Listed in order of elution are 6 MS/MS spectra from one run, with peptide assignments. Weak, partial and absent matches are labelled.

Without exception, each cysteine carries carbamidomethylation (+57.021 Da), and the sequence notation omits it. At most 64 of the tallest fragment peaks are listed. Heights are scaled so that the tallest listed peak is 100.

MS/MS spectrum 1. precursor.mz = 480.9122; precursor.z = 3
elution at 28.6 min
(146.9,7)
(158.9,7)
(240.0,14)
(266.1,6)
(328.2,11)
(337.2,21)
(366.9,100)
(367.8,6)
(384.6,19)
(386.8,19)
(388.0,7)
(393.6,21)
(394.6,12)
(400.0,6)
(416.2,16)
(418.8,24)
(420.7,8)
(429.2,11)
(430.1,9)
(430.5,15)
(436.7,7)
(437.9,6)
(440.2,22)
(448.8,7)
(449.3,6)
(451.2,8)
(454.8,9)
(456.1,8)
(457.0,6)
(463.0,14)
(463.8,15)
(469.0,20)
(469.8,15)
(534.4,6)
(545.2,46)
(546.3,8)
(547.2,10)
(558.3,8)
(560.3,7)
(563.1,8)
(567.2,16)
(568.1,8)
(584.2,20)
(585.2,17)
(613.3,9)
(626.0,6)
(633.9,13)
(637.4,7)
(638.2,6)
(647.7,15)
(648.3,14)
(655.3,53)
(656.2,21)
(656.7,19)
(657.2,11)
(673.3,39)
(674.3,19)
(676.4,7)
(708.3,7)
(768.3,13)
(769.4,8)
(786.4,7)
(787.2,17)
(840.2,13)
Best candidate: RCVEQLANWHK
Confidence: almost certain, 99%
PTMs: only the fixed ones
Intensity explained: 34%
Source protein: Alpha-galactosidase (melA, P06720)
Residues: 298-308
Residues the ladder does not order: R1-C2, N8-K11
Marked peaks:
y5++ or b5-H2O++: 328.2
b5++: 337.2
y6++ or b6-H2O++: 384.6
b3: 416.2
y7++: 448.8
b4: 545.2
b4 13C: 546.3
y9++: 563.1
y4: 584.2
y5: 655.3
y5 13C: 656.2
b5: 673.3
b5 13C: 674.3
y6: 768.3
y6 13C: 769.4
b6: 786.4

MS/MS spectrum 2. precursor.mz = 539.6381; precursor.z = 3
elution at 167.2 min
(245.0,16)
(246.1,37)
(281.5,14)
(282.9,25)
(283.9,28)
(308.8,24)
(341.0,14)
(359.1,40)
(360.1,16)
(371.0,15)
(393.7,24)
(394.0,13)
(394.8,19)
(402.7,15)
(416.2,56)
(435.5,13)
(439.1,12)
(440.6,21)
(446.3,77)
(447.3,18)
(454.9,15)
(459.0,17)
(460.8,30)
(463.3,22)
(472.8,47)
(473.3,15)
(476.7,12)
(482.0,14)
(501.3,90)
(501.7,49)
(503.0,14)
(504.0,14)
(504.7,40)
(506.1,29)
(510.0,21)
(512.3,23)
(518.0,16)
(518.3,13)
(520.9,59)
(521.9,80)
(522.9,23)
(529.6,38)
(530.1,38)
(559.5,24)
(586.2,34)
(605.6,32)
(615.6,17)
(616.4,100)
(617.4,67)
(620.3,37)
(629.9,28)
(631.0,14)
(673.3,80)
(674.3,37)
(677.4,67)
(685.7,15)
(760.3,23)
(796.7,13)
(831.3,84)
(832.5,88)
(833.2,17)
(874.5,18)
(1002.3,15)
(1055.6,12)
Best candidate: LADYPTVAIGGISLAR
Confidence: almost certain, 99%
PTMs: none
Intensity explained: 47%
Source protein: Thiamine-phosphate synthase (thiE, P30137)
Residues: 156-171
Residues the ladder does not order: L1-Y4, P5-V7, A15-R16
Marked peaks:
y2: 246.1
y6++: 308.8
y3: 359.1
y8++: 393.7
b8++: 416.2
y4: 446.3
y4 13C: 447.3
b4: 463.3
b9++: 472.8
b10++: 501.3
b11++: 530.1
y5: 559.5
b12++: 586.2
y6: 616.4
b13++: 629.9
y7: 673.3
y7 13C: 674.3
b14-H2O++: 677.4
b7: 760.3
b8: 831.3

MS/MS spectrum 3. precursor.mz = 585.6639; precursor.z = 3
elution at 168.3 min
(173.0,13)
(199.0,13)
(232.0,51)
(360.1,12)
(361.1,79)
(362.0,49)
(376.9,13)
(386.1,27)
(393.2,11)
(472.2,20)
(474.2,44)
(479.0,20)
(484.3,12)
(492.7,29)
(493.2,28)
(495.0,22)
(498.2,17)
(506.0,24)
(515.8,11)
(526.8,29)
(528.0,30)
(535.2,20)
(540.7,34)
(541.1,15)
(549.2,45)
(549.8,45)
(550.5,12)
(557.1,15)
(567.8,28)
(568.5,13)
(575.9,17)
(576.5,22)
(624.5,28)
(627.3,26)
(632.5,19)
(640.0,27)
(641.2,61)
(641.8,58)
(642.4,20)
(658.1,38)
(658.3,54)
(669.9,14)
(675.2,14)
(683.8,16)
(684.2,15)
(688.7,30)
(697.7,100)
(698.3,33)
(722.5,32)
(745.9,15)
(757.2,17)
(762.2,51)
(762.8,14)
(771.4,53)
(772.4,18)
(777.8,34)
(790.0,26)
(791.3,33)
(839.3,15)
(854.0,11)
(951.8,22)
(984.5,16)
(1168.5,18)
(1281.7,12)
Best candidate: GNDAAKEQVLAAISLVR
Confidence: about even, 50%
Not ruled out: GNDAAKEQVALAISLVR, less likely, 35%
These differ by one swap of neighbours.
Marked peaks (first sequence):
y4: 474.2
y10++: 535.2
b11++: 549.2
b6: 557.1
b12-H2O++: 575.9
b13-H2O++: 632.5
b13++: 641.2
y6: 658.3
b16++: 791.3
b12: 1168.5
b13: 1281.7

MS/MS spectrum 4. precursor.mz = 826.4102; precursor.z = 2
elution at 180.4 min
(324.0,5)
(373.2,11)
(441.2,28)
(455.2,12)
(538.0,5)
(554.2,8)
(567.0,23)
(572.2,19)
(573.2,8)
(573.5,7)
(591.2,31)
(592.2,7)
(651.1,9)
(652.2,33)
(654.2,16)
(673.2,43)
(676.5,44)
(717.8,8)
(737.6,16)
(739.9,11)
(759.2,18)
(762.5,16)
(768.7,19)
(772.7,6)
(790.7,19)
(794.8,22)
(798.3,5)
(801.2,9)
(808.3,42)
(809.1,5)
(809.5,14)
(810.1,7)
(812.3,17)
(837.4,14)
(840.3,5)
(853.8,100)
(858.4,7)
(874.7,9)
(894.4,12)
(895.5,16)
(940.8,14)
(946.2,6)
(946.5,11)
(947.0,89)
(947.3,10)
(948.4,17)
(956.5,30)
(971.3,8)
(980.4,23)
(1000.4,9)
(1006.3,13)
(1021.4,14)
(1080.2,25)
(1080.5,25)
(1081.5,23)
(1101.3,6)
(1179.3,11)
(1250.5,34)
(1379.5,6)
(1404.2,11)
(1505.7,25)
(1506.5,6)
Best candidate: SWQAVWLENDYIK
Confidence: almost certain, 99%
PTMs: none
Intensity explained: 17%
Source protein: Uncharacterized protein YphG (yphG, P76585)
Residues: 57-69
Residues the ladder does not order: S1-Q3, A4-V5, L7-E8, N9-I12
Marked peaks:
b4-H2O: 455.2
b5-H2O: 554.2
b5: 572.2
b5 13C: 573.2
y5: 652.2
y7: 894.4
b8: 1000.4
y8: 1080.5
y10: 1250.5
b12: 1505.7
b12 13C: 1506.5

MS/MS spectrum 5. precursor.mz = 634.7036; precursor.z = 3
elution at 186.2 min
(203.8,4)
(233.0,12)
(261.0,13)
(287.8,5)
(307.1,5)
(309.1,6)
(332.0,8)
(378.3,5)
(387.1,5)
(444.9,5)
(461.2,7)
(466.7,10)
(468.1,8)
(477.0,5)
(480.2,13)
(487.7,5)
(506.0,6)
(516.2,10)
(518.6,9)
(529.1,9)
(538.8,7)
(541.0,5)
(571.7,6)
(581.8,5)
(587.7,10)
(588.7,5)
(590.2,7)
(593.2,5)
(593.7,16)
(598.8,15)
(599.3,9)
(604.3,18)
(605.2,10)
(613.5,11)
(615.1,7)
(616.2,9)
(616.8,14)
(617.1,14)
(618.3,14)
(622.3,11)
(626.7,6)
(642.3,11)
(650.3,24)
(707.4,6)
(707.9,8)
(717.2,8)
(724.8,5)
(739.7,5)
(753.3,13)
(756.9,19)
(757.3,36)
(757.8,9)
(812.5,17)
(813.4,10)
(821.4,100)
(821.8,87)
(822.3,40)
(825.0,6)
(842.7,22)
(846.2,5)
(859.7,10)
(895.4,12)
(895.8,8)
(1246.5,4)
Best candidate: LFEVEVEVVNTLVVKGK
Confidence: almost certain, 99%
PTMs: none
Intensity explained: 30%
Source protein: Large ribosomal subunit protein uL23 (rplW, P0ADZ2)
Residues: 50-66
Residues the ladder does not order: V8-V14, K15-K17
Marked peaks:
a2: 233.0
b2: 261.0
y3: 332.0
y10++: 529.1
y11++: 593.7
b5: 618.3
y13++: 707.9
y14++: 757.3
y15-H2O++: 812.5
y15++: 821.4
y16++: 895.4

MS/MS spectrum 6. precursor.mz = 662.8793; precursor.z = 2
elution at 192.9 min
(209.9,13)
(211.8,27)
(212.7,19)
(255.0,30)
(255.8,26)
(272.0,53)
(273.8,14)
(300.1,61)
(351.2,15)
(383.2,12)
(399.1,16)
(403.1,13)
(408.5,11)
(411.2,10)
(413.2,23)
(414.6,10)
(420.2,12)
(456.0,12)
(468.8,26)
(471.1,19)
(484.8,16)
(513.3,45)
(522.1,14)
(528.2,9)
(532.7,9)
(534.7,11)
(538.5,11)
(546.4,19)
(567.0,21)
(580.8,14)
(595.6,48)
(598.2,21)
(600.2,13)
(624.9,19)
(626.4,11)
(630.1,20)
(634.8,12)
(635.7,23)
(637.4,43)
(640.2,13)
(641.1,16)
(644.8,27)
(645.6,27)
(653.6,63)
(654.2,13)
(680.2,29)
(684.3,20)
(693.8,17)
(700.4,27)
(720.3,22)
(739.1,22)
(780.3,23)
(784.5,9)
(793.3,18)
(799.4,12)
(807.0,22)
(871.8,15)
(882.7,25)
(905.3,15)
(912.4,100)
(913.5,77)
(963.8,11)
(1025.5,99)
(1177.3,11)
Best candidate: WLLPDPIETLK
Confidence: highly likely, 90%
PTMs: none
Intensity explained: 31%
Source protein: Thiazole synthase (thiG, P58263)
Residues: 104-114
Residues the ladder does not order: W1-L2, P4-D5, P6-K11
Marked peaks:
a2: 272.0
b2: 300.1
b3: 413.2
y9++: 513.3
parent-H2O++: 653.6
y6: 700.4
y8: 912.4
y9: 1025.5

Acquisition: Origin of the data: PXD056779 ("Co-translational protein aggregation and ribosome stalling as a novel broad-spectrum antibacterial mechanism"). Species: Escherichia coli. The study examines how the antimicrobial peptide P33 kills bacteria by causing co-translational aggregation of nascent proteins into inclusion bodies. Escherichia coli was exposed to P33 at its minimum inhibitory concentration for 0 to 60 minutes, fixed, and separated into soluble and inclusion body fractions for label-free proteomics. Sample details: material: cells. Cleaved with trypsin. Note that the instrument was LTQ Orbitrap Elite. Fragment tolerance: 0.5 m/z.